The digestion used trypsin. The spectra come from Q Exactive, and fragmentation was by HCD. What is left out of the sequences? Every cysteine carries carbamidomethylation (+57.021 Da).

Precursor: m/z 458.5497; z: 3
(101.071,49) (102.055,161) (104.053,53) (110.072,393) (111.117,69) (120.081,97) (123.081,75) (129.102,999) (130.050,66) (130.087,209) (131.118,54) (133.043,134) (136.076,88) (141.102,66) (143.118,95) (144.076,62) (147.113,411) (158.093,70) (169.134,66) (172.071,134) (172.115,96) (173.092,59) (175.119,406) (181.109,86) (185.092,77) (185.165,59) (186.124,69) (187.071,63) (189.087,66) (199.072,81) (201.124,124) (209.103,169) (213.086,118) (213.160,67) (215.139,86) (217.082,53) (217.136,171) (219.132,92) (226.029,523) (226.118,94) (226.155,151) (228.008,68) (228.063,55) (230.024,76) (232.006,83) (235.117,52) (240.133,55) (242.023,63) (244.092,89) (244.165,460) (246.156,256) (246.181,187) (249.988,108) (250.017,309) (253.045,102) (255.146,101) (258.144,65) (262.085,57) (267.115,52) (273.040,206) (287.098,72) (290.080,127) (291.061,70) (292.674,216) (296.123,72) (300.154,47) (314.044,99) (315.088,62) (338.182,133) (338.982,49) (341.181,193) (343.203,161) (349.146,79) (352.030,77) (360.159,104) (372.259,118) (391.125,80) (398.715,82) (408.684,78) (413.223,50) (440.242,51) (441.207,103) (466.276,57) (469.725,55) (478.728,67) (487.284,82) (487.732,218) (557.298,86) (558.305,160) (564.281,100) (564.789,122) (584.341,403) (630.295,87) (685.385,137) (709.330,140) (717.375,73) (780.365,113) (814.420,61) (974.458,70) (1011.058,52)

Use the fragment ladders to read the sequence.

Precursor m/z = 458.5497, charge = 3+, neutral mass = 1372.627 Da.

Reading the y ions from the C-terminus, with water plus a proton (19.018) as the start:
y1 147.113: +128.095 = K
y2 244.165: +97.052 = P
y3 372.259: +128.094 = K
y4 487.284: +115.025 = D
y5 584.341: +97.057 = P
y6 685.385: +101.044 = T
y7 814.420: +129.035 = E
y8 974.458: +160.038 = C(+57.02)
Between the last y ion and the whole peptide (MH+): 399.18 = a gap that this step does not resolve

The b ladder begins at 1.007 (a proton) and is read from the N-terminus:
b2 172.071: +171.064 = a gap consistent with G + N
b3 287.098: +115.027 = D

b 287.098 plus y 974.458 differs from the neutral mass plus two protons by 113.09 = L/I

These singly charged ions give only part of the sequence: <171.064>DLCETPDKPK. L is written for L/I.

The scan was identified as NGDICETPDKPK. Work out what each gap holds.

NG accounts for the 171.064 gap (calc. 171.064).
Whole peptide: calculated 1372.629 Da, measured 1372.627.

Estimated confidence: 99%
Marked peaks: y1-H2O 129.102 | y2 244.165 | y1 147.113 | y5 584.341 | y8 2+ 487.732 | y5 2+ 292.674 | y1-NH3 130.087 | internal-PDK 341.181 | immonium E 102.055 | y2-H2O 226.155 | y6 685.385 | b2 172.071 | immonium C(cam) 133.043 | y3 372.259 | y11 2+ 630.295 | y7-H2O 2+ 398.715 | y4 487.284 | internal-CET 391.125 | b3 287.098 | y8 974.458 | y8-H2O 2+ 478.728 | a2 144.076 | y7 814.420